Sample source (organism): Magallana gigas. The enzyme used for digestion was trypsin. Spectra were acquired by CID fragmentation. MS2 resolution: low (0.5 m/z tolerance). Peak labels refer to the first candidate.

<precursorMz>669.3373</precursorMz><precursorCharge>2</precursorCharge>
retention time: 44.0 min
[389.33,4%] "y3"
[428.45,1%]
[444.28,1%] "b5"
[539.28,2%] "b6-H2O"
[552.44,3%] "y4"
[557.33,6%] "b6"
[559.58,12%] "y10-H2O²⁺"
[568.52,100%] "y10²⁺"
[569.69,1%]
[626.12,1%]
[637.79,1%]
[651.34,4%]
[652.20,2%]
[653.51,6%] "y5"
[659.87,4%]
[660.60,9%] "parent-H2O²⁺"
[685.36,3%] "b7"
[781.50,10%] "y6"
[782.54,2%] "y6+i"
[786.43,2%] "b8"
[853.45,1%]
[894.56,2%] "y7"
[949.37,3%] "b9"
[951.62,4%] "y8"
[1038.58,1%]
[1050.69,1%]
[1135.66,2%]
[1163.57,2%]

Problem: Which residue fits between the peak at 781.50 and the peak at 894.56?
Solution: Peak-to-peak difference 113.06; matches leucine or isoleucine (L/I), residue mass 113.08.

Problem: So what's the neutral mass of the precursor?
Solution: Computed: 1336.660 Da. Method: (m/z − 1.00728) × 2.

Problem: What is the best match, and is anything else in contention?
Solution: SDPSGLQTYTLR
Reliability: high, 99%

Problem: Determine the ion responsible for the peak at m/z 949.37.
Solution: mz=949.37; ion=b9; description=the first 9 residues (SDPSGLQTY), charge 1+